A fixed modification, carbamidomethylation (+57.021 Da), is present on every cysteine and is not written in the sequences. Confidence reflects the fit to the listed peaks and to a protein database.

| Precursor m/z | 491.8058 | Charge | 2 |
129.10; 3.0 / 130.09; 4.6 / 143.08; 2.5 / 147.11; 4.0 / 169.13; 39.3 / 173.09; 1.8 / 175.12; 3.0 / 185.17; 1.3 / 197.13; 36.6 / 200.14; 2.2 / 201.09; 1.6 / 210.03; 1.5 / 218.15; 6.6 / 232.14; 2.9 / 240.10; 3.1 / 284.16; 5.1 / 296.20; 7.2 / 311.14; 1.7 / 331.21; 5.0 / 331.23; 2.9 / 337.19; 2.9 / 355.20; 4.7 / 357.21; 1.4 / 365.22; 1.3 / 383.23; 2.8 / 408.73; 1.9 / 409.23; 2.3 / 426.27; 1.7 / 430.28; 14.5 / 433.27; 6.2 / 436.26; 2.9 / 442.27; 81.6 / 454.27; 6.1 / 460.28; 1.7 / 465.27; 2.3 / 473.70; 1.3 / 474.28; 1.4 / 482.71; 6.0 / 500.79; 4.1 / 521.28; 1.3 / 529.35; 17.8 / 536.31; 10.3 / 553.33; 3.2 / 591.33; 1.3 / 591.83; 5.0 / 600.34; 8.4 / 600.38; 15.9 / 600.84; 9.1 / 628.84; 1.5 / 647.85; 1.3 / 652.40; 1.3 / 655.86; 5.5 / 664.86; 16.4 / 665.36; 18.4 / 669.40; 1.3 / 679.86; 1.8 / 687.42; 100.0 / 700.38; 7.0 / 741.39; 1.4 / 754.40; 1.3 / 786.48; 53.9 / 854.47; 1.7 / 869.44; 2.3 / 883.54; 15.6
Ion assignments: {"175.12": "y1 +R", "232.14": "y2 +G", "331.21": "y3 +V", "430.28": "y4 +V", "529.35": "y5 +V", "600.38": "y6 +A", "687.42": "y7 +S", "786.48": "y8 +V", "883.54": "y9 +P", "442.27": "y9^2+", "197.13": "b2 +VP", "296.20": "b3 +V", "383.23": "b4 +S", "454.27": "b5 +A", "553.33": "b6 +V", "652.40": "b7 +V", "669.40": "y7-18", "433.27": "y9-18^2+", "365.22": "b4-18", "436.26": "b5-18", "169.13": "a2", "426.27": "a5", "284.16": "int(PVS)", "355.20": "int(PVSA)", "357.21": "int(VSAV)"}
Top candidate: VPVSAVVVGR
Reliability: almost certain, 99%
Modifications: none
Elemental formula: C44H79N13O12
Mass error: -0.1 ppm
Protein: ATP synthase gamma chain (atpG, Q3ZZT8)
Taxon: Dehalococcoides mccartyi
Order not fixed by the main ion series: none

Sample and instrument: Species sampled: Dehalococcoides mccartyi CBDB1. The proteins had been digested by trypsin.